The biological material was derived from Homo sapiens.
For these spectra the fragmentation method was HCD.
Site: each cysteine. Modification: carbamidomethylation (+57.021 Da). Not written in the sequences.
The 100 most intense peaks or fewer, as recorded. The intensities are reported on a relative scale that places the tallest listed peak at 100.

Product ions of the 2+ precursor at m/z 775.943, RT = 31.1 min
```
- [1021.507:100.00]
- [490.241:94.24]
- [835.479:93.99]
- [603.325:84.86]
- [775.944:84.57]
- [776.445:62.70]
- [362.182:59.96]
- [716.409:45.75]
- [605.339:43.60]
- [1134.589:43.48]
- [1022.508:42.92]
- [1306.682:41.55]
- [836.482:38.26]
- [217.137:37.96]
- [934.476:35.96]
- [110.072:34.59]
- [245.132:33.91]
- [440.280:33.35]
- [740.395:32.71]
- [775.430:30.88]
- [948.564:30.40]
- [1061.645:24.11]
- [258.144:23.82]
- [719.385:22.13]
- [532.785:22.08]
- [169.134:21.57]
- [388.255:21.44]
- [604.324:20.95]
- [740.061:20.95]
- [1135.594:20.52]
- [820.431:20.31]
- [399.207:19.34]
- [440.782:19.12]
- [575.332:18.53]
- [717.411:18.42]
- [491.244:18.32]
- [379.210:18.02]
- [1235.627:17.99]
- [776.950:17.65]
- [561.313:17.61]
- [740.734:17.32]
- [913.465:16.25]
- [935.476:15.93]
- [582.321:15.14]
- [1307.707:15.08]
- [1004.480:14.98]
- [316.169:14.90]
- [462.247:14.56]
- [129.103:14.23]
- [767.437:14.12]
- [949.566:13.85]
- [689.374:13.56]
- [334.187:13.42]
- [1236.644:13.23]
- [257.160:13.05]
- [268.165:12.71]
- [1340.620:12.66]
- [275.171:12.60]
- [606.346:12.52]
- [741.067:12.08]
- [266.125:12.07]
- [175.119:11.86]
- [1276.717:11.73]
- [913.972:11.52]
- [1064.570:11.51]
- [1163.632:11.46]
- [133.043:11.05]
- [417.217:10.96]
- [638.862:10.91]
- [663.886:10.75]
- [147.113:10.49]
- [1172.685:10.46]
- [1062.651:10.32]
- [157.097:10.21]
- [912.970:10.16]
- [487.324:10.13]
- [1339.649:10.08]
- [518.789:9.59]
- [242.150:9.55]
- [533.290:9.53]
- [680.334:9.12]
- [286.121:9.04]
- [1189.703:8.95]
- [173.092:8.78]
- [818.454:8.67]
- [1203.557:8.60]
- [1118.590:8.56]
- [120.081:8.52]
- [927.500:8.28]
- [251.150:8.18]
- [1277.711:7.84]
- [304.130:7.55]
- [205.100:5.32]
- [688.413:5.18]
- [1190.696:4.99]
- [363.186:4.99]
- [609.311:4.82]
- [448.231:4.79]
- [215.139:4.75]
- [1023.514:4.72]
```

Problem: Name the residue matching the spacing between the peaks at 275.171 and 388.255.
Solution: A gap of 113.084 fits leucine or isoleucine (L/I), residue mass 113.084.

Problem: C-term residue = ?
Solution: K (lysine).

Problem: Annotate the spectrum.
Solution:
mz,ion
110.072,immonium H
129.103,y1-H2O
147.113,y1
242.150,internal QL
251.150,internal LH
257.160,y2-H2O
258.144,y2-NH3
266.125,internal HQ
275.171,y2
334.187,a3
362.182,b3
363.186,b3 M+1
379.210,internal LHQ
388.255,y3
448.231,internal PNHV
462.247,a4
487.324,y4
490.241,b4
491.244,b4 M+1
532.785,b9^2
533.290,b9^2 M+1
561.313,internal PNHVL
575.332,a5
582.321,b10^2
603.325,b5
604.324,b5 M+1
638.862,b11^2
663.886,y11^2
688.413,a6
689.374,internal PNHVLQ
716.409,b6
717.411,b6 M+1
767.437,p-NH3^2
775.944,p^2
776.445,p^2 M+1
776.950,p^2 M+2
818.454,y7-NH3
835.479,y7
836.482,y7 M+1
927.500,b8
948.564,y8
949.566,y8 M+1
1061.645,y9
1062.651,y9 M+1
1064.570,b9
1163.632,b10
1172.685,y10-NH3
1189.703,y10
1190.696,y10 M+1
1276.717,b11
1277.711,b11 M+1

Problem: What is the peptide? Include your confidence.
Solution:
1. [-17.0265]-QLHQLLPNHVLQK - 99%

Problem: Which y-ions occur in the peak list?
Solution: y1, y2, y3, y4, y7, y8, y9, y10 and y11.

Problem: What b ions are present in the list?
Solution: b3, b4, b5, b6, b8, b9, b10 and b11.

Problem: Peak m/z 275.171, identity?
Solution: For m/z 275.171, the assignment is y2: the last 2 residues (QK), charge 1+.

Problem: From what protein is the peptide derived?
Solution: Poly(A) polymerase alpha (PAPOLA, P51003), residues 492 to 504.